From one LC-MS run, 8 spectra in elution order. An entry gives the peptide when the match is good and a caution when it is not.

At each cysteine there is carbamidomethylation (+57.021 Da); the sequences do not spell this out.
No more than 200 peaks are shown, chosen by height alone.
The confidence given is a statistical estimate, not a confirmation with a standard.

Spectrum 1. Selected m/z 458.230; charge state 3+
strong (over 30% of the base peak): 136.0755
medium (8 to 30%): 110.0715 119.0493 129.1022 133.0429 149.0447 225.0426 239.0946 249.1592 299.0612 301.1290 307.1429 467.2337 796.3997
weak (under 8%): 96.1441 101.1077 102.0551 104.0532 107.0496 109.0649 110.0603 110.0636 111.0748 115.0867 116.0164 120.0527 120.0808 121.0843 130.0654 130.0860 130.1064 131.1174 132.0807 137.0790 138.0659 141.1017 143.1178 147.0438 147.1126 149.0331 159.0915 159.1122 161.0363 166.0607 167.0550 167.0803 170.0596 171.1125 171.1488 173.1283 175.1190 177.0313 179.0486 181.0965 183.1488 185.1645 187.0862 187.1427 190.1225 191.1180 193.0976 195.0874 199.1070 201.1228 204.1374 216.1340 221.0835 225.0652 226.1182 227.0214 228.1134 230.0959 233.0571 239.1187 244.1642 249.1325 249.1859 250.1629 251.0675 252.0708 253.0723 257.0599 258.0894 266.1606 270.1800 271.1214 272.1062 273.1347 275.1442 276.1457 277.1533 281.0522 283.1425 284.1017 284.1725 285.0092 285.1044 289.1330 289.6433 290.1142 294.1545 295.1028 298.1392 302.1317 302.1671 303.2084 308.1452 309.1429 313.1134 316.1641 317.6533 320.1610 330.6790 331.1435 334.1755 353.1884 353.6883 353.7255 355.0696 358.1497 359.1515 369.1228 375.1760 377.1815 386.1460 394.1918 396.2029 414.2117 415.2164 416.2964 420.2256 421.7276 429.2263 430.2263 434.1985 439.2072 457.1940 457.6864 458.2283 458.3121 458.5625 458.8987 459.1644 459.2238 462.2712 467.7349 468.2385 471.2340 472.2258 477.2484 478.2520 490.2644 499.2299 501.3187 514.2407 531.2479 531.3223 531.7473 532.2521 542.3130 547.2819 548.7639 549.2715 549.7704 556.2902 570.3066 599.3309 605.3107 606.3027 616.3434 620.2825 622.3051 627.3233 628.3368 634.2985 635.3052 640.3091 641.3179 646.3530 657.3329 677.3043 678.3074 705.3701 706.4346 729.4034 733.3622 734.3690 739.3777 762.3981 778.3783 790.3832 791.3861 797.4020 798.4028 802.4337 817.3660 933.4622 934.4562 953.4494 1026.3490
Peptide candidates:
  YIYHGVYGICK: 99%
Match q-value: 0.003 | Cleavage: one end was not made by the enzyme | Order not shown by the fragments: none
Labelled peaks: 136.0755 = imm Y; 307.1429 = y2; 249.1592 = a2; 110.0715 = imm H; 301.1290 = int YH; 467.2337 = y8++; 796.3997 = y7; 129.1022 = y1-H2O; 133.0429 = imm C(cam); 477.2484 = y4; 147.1126 = y1; 137.0790 = imm Y iso1; 640.3091 = y5; 467.7349 = y8++ iso1; 130.0860 = y1-NH3; 458.5625 = p+++ iso1; 797.4020 = y7 iso1; 273.1347 = int YH-CO; 458.2283 = p+++; 358.1497 = int YHG; 289.1330 = y2-H2O; 195.0874 = int HG; 250.1629 = a2 iso1; 308.1452 = y2 iso1; 143.1178 = int GI-CO; 290.1142 = y2-NH3; 548.7639 = y9++; 302.1317 = int YH iso1; 414.2117 = int IYH; 458.8987 = p+++ iso2; 468.2385 = y8++ iso2; 294.1545 = int HGV; 377.1815 = int GVYG; 641.3179 = y5 iso1; 420.2256 = y3; 277.1533 = b2; 933.4622 = y8; 471.2340 = int IYHG; 634.2985 = b5; 171.1125 = int GI; 705.3701 = a6; 478.2520 = y4 iso1; 739.3777 = y6; 733.3622 = b6; 334.1755 = int YGI; 331.1435 = int GIC; 798.4028 = y7 iso2; 101.1077 = imm K; 111.0748 = imm H iso1; 359.1515 = int YHG iso1; 605.3107 = y10++; 130.1064 = y1-H2O iso1; 734.3690 = b6 iso1; 606.3027 = a5; 953.4494 = b8; 635.3052 = b5 iso1; 320.1610 = int GVY; 415.2164 = int IYH iso1; 317.6533 = b5++

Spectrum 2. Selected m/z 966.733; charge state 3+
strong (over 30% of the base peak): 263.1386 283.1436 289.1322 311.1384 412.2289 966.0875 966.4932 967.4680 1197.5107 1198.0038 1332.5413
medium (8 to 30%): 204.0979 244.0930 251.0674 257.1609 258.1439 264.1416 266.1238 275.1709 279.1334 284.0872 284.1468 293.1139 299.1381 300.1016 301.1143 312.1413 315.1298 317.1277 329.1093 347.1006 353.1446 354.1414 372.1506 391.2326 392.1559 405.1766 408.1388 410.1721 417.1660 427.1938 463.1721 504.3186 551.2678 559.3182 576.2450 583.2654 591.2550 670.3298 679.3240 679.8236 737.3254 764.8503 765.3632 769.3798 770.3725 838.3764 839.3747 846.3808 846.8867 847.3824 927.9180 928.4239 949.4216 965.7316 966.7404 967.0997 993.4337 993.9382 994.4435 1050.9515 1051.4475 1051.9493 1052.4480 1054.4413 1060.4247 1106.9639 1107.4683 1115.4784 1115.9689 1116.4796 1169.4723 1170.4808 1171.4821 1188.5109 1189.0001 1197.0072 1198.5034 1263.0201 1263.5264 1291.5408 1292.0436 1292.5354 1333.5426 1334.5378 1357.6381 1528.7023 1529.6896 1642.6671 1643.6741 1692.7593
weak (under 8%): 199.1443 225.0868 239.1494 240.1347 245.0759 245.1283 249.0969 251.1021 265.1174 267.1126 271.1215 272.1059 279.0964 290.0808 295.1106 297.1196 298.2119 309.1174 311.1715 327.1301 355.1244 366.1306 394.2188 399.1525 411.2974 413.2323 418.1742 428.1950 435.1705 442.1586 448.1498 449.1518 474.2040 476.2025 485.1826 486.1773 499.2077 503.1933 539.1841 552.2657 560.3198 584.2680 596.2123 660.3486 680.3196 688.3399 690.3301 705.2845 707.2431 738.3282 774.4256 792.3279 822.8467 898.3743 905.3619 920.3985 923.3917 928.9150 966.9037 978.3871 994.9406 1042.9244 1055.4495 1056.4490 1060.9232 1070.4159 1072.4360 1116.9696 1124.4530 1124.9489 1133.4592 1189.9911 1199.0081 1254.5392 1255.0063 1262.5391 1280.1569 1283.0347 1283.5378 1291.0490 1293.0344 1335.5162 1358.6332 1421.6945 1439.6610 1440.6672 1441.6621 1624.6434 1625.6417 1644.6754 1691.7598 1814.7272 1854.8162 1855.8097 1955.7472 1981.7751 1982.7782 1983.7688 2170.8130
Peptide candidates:
  ADQGMYEDMYYGNPYRGDNGWHQK isolated at M+3: 90%
  ADQGMYEDMYYGN[+0.9840]PYRGDNGWHQK isolated at M+2: 5%
Either deamidation, or the instrument picked a heavier isotope.
Order not shown by the fragments: A1-Q3, G12-N13, P14-D18, N19-W21, Q23-K24
Labelled peaks, assuming the first: 1197.5107 = y19++ iso1; 1198.0038 = y19++ iso2; 412.2289 = y3; 372.1506 = b4; 1198.5034 = y19++ iso3; 258.1439 = y2-NH3; 993.9382 = y16++ iso1; 1051.4475 = y17++ iso1; 1291.5408 = y21++ iso1; 301.1143 = int DQG; 408.1388 = int YED; 928.4239 = y15++ iso1; 1051.9493 = y17++ iso2; 1115.4784 = y18++; 846.8867 = y14++ iso1; 275.1709 = y2; 1197.0072 = y19++; 1292.0436 = y21++ iso2; 769.3798 = y6; 257.1609 = y2-H2O; 994.4435 = y16++ iso2; 354.1414 = b4-H2O; 993.4337 = y16++; 965.7316 = p+++; 679.3240 = y11++; 1292.5354 = y21++ iso3; 846.3808 = y14++; 1050.9515 = y17++; 1052.4480 = y17++ iso3; 927.9180 = y15++; 1357.6381 = y11; 679.8236 = y11++ iso1; 1107.4683 = y18-NH3++ iso1; 764.8503 = y13++; 317.1277 = int QGM; 315.1298 = b3; 847.3824 = y14++ iso2; 1692.7593 = y14 iso1; 1106.9639 = y18-NH3++; 1528.7023 = y13; 485.1826 = b5-H2O; 680.3196 = y11++ iso2; 1358.6332 = y11 iso1; 994.9406 = y16++ iso3; 413.2323 = y3 iso1; 1291.0490 = y21++; 503.1933 = b5; 539.1841 = int MYED; 297.1196 = b3-H2O; 1855.8097 = y15 iso1; 1262.5391 = y20++; 355.1244 = b4-NH3; 1854.8162 = y15; 1691.7598 = y14; 394.2188 = y3-H2O

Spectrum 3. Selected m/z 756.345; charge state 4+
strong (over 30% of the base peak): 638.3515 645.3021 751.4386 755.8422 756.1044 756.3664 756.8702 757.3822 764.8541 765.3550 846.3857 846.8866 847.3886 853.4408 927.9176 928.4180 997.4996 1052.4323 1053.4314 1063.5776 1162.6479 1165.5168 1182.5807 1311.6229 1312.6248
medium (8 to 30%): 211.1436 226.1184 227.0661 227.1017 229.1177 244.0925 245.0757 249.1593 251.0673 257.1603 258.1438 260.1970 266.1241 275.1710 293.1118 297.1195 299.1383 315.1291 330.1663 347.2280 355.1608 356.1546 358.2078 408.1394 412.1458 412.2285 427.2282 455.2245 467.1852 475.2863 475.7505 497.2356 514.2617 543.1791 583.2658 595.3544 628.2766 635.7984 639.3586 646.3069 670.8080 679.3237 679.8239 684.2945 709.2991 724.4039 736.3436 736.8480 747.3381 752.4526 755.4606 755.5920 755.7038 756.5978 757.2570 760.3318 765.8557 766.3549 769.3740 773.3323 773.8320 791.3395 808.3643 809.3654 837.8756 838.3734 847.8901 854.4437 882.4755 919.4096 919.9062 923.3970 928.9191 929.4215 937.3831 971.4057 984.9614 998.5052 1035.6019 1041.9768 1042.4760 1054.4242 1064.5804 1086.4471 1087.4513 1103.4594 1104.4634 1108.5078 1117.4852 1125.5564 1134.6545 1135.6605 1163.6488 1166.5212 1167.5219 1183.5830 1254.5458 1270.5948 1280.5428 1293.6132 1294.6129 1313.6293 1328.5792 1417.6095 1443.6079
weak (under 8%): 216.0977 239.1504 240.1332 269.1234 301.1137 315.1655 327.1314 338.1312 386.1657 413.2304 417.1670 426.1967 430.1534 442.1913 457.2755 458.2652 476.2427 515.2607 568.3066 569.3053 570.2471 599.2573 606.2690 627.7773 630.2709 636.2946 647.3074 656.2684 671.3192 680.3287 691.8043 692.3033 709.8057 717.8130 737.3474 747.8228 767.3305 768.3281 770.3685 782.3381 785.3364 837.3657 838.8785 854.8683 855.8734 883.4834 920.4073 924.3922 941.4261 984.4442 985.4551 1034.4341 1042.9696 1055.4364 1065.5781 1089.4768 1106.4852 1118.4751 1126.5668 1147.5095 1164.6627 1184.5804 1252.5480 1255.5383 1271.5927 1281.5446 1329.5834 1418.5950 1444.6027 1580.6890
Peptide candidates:
  KADQAMYEDLYYGNPYRGDNGWHQK isolated at M+3: 99%
Order not shown by the fragments: K1-D3, Q4-A5, P15-R17, G18-D19, N20-W22, Q24-K25
Labelled peaks: 846.3857 = y14++; 1052.4323 = b9; 755.8422 = p++++ iso1; 764.8541 = y13++; 846.8866 = y14++ iso1; 765.3550 = y13++ iso1; 928.4180 = y15++ iso1; 645.3021 = b6; 927.9176 = y15++; 1053.4314 = b9 iso1; 1165.5168 = b10; 847.3886 = y14++ iso2; 755.5920 = p++++; 679.3237 = y11++; 928.9191 = y15++ iso2; 808.3643 = b7; 412.2285 = y3; 765.8557 = y13++ iso2; 258.1438 = y2-NH3; 408.1394 = int YED; 679.8239 = y11++ iso1; 514.2617 = b5; 1166.5212 = b10 iso1; 275.1710 = y2; 257.1603 = y2-H2O; 315.1291 = int ADQ; 769.3740 = y6; 847.8901 = y14++ iso3; 628.2766 = b6-NH3; 646.3069 = b6 iso1; 809.3654 = b7 iso1; 838.3734 = y14-NH3++ iso1; 1280.5428 = y21-NH3++; 1167.5219 = b10 iso2; 1328.5792 = b11; 766.3549 = y13++ iso3; 837.8756 = y14-NH3++; 1042.4760 = y17++ iso1; 583.2658 = b10++; 929.4215 = y15++ iso3; 736.3436 = y12++; 497.2356 = b5-NH3; 1117.4852 = b19-NH3++; 791.3395 = b7-NH3; 736.8480 = y12++ iso1; 1041.9768 = y17++; 670.8080 = y11-NH3++; 680.3287 = y11++ iso2; 413.2304 = y3 iso1; 1042.9696 = y17++ iso2; 1329.5834 = b11 iso1; 941.4261 = y8; 838.8785 = y14-NH3++ iso2; 315.1655 = b3; 1147.5095 = b10-H2O; 426.1967 = b4-NH3; 269.1234 = int GNP; 515.2607 = b5 iso1; 386.1657 = int ADQA; 647.3074 = b6 iso2; 1106.4852 = y18++; 737.3474 = y12++ iso2

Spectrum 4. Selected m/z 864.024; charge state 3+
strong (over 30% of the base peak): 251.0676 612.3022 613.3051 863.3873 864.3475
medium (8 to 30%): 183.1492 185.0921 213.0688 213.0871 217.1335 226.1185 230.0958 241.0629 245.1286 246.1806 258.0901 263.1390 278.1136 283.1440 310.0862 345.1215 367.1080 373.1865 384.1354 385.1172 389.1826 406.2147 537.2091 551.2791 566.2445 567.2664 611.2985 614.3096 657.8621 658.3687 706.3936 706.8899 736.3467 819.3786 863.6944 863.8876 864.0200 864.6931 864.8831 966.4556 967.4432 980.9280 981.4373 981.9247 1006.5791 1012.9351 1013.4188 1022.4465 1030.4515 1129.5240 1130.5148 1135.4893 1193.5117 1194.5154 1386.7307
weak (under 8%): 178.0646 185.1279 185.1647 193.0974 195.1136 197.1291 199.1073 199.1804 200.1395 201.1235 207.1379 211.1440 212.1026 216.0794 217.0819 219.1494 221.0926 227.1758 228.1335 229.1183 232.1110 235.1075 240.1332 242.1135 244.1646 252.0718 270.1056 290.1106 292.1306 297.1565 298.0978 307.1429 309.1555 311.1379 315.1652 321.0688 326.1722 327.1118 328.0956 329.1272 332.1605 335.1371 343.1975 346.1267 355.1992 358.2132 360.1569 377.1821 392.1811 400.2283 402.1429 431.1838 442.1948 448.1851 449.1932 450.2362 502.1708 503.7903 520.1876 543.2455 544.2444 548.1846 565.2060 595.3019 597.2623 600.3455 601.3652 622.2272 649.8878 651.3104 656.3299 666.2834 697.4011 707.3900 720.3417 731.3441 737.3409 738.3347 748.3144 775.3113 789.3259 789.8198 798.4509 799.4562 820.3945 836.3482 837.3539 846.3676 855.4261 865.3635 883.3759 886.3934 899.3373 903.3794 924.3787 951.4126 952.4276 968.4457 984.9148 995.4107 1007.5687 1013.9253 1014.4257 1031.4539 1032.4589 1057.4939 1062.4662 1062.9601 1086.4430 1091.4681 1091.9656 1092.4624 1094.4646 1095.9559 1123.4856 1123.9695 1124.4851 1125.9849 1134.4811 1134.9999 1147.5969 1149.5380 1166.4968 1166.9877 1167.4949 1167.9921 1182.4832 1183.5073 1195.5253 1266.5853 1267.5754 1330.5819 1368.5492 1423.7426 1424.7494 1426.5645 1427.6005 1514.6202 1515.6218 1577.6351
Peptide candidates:
  CPSGYGYNLSCHYFM[+15.9949]GICCVK isolated at M+1: 99%
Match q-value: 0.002 | Order not shown by the fragments: C1-P2, Y7-N8, S10-C11, G16-I17, V20-K21
Labelled peaks: 566.2445 = y4; 406.2147 = y3; 345.1215 = b3; 258.0901 = b2; 966.4556 = y8-CH4SO; 736.3467 = y6; 537.2091 = a5; 1030.4515 = y8; 1013.4188 = y8-NH3; 981.4373 = y16-CH4SO++ iso1; 389.1826 = y3-NH3; 230.0958 = a2; 819.3786 = y7-CH4SO; 1193.5117 = y9; 980.9280 = y16-CH4SO++; 1012.9351 = y16++; 1194.5154 = y9 iso1; 278.1136 = int GYG; 246.1806 = y2; 384.1354 = b4-H2O; 327.1118 = b3-H2O; 789.3259 = y12++; 883.3759 = y7; 899.3373 = b8; 335.1371 = int GYN; 565.2060 = b5; 1094.4646 = y17++; 1031.4539 = y8 iso1; 1577.6351 = y12; 1062.4662 = y17-CH4SO++; 297.1565 = int NLS-H2O; 1062.9601 = y17-CH4SO++ iso1; 242.1135 = int PSG; 1134.4811 = y19-CH4SO++; 1166.4968 = y19++; 1330.5819 = y10; 442.1948 = y7++; 1032.4589 = y8 iso2; 1014.4257 = y8-NH3 iso1; 346.1267 = b3 iso1; 597.2623 = y9++; 315.1652 = int NLS; 402.1429 = b4; 622.2272 = b6; 1195.5253 = y9 iso2

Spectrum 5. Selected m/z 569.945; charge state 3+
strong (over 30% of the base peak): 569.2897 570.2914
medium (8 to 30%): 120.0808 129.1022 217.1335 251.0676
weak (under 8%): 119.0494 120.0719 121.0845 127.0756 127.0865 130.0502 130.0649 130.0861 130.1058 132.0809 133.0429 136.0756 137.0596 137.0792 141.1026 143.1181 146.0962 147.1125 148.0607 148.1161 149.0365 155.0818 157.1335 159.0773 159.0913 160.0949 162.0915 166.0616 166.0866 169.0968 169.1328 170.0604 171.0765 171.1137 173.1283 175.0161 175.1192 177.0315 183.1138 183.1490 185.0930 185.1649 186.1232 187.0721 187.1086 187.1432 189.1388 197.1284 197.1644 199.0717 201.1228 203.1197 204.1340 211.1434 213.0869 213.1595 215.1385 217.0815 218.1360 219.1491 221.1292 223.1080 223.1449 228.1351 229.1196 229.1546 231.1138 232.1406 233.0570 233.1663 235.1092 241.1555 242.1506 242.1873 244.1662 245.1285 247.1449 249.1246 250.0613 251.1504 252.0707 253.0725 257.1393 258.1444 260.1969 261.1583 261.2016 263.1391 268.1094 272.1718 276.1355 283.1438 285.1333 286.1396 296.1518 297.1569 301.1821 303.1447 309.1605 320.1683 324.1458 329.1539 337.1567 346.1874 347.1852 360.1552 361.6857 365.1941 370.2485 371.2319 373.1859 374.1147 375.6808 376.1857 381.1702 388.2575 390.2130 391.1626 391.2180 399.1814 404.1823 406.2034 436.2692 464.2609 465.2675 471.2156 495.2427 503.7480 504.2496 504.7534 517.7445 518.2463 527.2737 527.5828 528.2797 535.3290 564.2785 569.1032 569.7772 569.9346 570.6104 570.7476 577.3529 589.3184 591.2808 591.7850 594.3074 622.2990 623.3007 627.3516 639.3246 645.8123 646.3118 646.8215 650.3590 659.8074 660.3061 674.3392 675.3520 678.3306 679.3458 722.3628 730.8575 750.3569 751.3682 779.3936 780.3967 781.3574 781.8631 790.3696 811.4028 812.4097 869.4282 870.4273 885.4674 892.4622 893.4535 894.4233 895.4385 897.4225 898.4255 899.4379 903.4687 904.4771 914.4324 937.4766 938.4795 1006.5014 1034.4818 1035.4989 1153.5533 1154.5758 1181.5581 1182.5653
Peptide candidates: unknown

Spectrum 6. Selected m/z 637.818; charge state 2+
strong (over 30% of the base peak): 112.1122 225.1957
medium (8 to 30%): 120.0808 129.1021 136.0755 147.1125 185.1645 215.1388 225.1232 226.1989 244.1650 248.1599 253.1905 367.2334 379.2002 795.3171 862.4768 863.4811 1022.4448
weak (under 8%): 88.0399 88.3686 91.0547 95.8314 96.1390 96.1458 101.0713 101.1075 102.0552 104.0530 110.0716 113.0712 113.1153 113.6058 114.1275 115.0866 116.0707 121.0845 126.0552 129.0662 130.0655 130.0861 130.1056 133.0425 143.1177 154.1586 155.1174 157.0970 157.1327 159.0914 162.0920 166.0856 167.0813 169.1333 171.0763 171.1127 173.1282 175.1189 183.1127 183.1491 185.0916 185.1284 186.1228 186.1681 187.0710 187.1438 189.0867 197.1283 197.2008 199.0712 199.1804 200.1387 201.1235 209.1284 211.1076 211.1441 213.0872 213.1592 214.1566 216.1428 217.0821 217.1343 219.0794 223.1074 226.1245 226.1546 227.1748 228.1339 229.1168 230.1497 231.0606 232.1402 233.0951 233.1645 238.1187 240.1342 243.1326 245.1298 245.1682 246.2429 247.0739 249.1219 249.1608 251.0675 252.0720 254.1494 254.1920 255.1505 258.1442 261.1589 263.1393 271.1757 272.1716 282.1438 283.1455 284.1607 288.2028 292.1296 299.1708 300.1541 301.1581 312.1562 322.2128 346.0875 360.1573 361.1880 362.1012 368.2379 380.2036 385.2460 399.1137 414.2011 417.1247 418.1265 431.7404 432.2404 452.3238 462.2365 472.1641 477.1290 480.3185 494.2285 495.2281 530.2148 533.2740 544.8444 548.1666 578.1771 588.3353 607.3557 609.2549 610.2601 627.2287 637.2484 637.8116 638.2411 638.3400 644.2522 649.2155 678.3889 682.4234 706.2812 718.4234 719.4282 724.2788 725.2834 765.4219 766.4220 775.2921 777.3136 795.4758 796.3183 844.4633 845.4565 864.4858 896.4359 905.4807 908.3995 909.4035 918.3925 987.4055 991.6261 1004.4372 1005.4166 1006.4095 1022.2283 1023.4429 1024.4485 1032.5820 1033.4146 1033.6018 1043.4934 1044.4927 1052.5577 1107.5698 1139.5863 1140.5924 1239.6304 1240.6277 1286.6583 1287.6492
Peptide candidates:
  [+26.0157]-LINLADDDMTK: 80%
Labelled peaks: 225.1957 = a2; 112.1122 = a1; 367.2334 = b3; 253.1905 = b2; 1022.4448 = y9; 129.1021 = y1-H2O; 795.3171 = y7; 226.1989 = a2 iso1; 147.1125 = y1; 248.1599 = y2; 379.2002 = y3; 724.2788 = y6; 494.2285 = y4; 1023.4429 = y9 iso1; 300.1541 = int LAD; 609.2549 = y5; 228.1339 = int IN; 908.3995 = y8; 1005.4166 = y9-NH3; 200.1387 = int IN-CO; 130.0861 = y1-NH3; 796.3183 = y7 iso1; 113.1153 = a1 iso1; 417.1247 = int ADDD; 104.0530 = imm M; 368.2379 = b3 iso1; 346.0875 = int DDD; 230.1497 = y2-H2O; 909.4035 = y8 iso1; 480.3185 = b4; 299.1708 = int NLA; 254.1920 = b2 iso1; 725.2834 = y6 iso1; 1024.4485 = y9 iso2; 157.1327 = int LA-CO; 249.1608 = y2 iso1; 185.1284 = int LA; 1004.4372 = y9-H2O; 610.2601 = y5 iso1; 187.0710 = int AD; 495.2281 = y4 iso1; 777.3136 = y7-H2O; 233.0951 = int MT; 452.3238 = a4; 88.0399 = imm D; 896.4359 = b8; 231.0606 = int DD; 247.0739 = int DM; 380.2036 = y3 iso1; 130.1056 = y1-H2O iso1; 362.1012 = int DDM; 301.1581 = int LAD iso1; 477.1290 = int DDDM; 101.1075 = imm K; 361.1880 = y3-H2O; 418.1265 = int ADDD iso1; 219.0794 = int DM-CO

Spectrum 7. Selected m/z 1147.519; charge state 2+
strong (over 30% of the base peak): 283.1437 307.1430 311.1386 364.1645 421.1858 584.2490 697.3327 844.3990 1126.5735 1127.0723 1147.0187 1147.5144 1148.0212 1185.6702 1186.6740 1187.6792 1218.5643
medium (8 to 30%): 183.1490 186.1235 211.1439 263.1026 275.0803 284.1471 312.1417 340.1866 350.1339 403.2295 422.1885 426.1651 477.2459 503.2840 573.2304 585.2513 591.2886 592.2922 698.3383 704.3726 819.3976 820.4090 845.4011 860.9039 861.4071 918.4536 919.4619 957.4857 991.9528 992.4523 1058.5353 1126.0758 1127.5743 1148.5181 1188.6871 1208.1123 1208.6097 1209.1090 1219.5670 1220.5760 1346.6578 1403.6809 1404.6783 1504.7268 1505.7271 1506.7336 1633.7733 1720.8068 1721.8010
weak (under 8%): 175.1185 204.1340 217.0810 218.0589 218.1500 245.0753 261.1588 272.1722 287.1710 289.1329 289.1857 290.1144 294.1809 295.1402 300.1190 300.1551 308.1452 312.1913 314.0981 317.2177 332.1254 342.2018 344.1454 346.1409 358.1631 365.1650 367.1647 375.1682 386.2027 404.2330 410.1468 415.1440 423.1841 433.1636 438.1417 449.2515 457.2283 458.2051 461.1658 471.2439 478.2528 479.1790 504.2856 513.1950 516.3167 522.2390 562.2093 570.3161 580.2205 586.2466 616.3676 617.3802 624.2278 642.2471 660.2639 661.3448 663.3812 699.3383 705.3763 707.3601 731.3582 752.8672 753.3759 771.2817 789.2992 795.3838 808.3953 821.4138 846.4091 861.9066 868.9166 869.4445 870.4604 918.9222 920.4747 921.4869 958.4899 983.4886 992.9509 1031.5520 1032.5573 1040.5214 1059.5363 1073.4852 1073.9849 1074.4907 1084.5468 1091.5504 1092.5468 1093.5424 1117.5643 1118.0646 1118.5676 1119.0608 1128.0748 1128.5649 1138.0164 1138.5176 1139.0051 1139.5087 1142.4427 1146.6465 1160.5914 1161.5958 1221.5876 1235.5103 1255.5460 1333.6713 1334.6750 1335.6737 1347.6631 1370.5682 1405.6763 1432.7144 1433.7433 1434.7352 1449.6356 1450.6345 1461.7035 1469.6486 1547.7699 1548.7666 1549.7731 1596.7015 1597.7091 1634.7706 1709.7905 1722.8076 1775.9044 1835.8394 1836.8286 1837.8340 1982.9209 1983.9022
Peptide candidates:
  FYFDSETGKCTLFLYGGCK isolated at M+1: 99%
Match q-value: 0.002 | Order not shown by the fragments: C18-K19
Labelled peaks: 421.1858 = y4; 283.1437 = a2; 584.2490 = y5; 311.1386 = b2; 1147.5144 = p++ iso1; 697.3327 = y6; 1147.0187 = p++; 1148.0212 = p++ iso2; 844.3990 = y7; 307.1430 = y2; 364.1645 = y3; 1218.5643 = y10; 1403.6809 = y12; 1504.7268 = y13; 1505.7271 = y13 iso1; 1404.6783 = y12 iso1; 1219.5670 = y10 iso1; 585.2513 = y5 iso1; 992.4523 = y17++ iso1; 422.1885 = y4 iso1; 991.9528 = y17++; 284.1471 = a2 iso1; 957.4857 = y8; 1058.5353 = y9; 845.4011 = y7 iso1; 1148.5181 = p++ iso3; 426.1651 = int YFD; 860.9039 = y15++; 698.3383 = y6 iso1; 350.1339 = int FDS; 1720.8068 = y15; 861.4071 = y15++ iso1; 1220.5760 = y10 iso2; 312.1417 = b2 iso1; 263.1026 = int FD; 1721.8010 = y15 iso1; 573.2304 = b4; 1346.6578 = y11; 275.0803 = int GGC; 1506.7336 = y13 iso2; 1633.7733 = y14; 186.1235 = int GK; 1836.8286 = y16 iso1; 1835.8394 = y16; 1405.6763 = y12 iso2; 992.9509 = y17++ iso2; 1059.5363 = y9 iso1; 332.1254 = int FDS-H2O; 289.1329 = y2-H2O; 1347.6631 = y11 iso1; 479.1790 = int FDSE; 217.0810 = int SE; 1449.6356 = b12; 1221.5876 = y10 iso3; 1634.7706 = y14 iso1; 1138.5176 = p-H2O++ iso1; 958.4899 = y8 iso1; 287.1710 = int TGK; 1073.9849 = y18++ iso1; 458.2051 = b3; 1073.4852 = y18++; 1837.8340 = y16 iso2; 752.8672 = y13++; 438.1417 = int YGGC; 375.1682 = int CTL; 1722.8076 = y15 iso2; 753.3759 = y13++ iso1; 861.9066 = y15++ iso2; 1709.7905 = b14; 1074.4907 = y18++ iso2; 365.1650 = y3 iso1; 1450.6345 = b12 iso1; 261.1588 = int LF; 1138.0164 = p-H2O++; 522.2390 = int CTLF; 513.1950 = int YFDS; 699.3383 = y6 iso2; 1596.7015 = b13; 1040.5214 = y9-H2O; 290.1144 = y2-NH3; 846.4091 = y7 iso2; 1235.5103 = b10; 308.1452 = y2 iso1; 1597.7091 = b13 iso1; 660.2639 = b5; 218.0589 = int GC

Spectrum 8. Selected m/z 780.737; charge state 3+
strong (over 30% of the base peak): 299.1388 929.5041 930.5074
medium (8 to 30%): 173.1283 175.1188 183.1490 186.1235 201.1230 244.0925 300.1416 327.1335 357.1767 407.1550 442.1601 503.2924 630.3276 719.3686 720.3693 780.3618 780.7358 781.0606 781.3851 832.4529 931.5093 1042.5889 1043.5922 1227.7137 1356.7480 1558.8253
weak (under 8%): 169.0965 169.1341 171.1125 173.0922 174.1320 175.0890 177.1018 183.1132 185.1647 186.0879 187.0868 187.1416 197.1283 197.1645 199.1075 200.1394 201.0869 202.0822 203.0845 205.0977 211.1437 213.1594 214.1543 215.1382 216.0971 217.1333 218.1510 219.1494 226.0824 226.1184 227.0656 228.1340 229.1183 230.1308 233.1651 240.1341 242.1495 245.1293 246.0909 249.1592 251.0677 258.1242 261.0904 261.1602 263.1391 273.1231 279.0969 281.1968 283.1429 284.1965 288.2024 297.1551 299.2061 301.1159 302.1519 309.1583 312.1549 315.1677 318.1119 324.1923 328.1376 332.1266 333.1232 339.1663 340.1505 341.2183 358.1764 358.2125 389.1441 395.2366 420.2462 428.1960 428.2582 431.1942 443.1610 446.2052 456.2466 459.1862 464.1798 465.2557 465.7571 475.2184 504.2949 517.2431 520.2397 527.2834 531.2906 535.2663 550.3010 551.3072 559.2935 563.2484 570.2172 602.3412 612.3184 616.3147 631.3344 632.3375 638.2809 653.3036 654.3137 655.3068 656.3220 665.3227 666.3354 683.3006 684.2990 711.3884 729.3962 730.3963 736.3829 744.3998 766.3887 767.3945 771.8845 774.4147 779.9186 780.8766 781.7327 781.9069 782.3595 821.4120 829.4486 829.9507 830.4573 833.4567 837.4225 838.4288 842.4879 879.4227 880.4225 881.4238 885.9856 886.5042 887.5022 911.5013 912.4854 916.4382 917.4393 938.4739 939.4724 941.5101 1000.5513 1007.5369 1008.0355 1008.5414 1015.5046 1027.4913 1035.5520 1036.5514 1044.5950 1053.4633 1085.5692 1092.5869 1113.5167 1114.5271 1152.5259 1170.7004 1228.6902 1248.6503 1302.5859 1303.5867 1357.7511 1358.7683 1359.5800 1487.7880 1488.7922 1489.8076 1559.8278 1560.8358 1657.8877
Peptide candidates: unidentified

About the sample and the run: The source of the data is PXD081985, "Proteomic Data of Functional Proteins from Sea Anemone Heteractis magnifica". Recorded for this sample: organism: Heteractis magnifica; material: tentacle tissue. Protein cleavage by trypsin. The fragmentation method was HCD, and the measurements were made on Q Exactive.